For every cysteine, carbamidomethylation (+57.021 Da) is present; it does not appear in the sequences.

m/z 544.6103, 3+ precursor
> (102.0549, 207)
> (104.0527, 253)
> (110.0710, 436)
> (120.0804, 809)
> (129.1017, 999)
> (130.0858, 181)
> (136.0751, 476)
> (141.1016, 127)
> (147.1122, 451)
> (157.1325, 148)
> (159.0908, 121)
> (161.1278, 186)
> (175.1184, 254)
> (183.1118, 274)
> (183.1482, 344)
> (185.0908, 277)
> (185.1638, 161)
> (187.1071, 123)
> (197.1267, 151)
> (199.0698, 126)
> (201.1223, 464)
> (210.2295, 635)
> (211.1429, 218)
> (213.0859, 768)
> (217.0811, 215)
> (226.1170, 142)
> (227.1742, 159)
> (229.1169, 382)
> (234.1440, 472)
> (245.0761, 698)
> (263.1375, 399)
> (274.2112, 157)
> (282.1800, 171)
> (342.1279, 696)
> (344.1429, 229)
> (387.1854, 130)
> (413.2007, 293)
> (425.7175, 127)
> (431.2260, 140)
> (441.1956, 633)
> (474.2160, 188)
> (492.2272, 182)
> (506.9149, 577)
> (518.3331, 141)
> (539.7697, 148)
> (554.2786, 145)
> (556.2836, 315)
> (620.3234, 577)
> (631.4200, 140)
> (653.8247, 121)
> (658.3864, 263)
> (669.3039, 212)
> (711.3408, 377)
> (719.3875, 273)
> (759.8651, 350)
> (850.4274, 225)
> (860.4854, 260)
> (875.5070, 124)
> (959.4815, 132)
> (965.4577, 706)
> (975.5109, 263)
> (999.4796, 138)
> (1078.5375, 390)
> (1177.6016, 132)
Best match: IPDEVIDM[Oxidation]VKEEAK
Posterior probability: 0.99
Theoretical neutral mass: 1630.8124 Da; Error: -2.0 ppm; Backbone bonds with an ion: 8 of 13; Protein match: U6 snRNA-associated Sm-like protein LSm4 (LOC116291920, A0A6P8HQR7); Residues: 72-85; Observed mass: 1630.809 Da
What each peak is: y1 at 147.1122; y7 at 850.4274; y7++ at 425.7175; y8 at 965.4577; y9 at 1078.5375; y9++ at 539.7697; y10 at 1177.6016; y11++ at 653.8247; y12++ at 711.3408; y13++ at 759.8651; y13+++ at 506.9149; b2 at 211.1429; b5 at 554.2786; y1-H2O at 129.1017; y1-NH3 at 130.0858; y2-NH3 at 201.1223; a2 at 183.1482; int(PDE) at 342.1279; int(DEV) at 344.1429; int(KEE) at 387.1854; int(PDEV) at 441.1956; int(PDEVID) at 669.3039; E immonium at 102.0549; M immonium at 104.0527

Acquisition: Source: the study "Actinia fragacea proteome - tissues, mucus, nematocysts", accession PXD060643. The sample derives from Actinia fragacea. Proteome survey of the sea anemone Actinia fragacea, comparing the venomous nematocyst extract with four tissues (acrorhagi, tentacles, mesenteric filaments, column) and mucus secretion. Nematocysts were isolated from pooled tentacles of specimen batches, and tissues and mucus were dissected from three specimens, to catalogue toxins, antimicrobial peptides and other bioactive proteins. Conditions of this sample: extract: SDT buffer protein extract, trypsin digest. Cleaved with trypsin. The mass spectrometer used was Q Exactive HF, with HCD as the fragmentation method.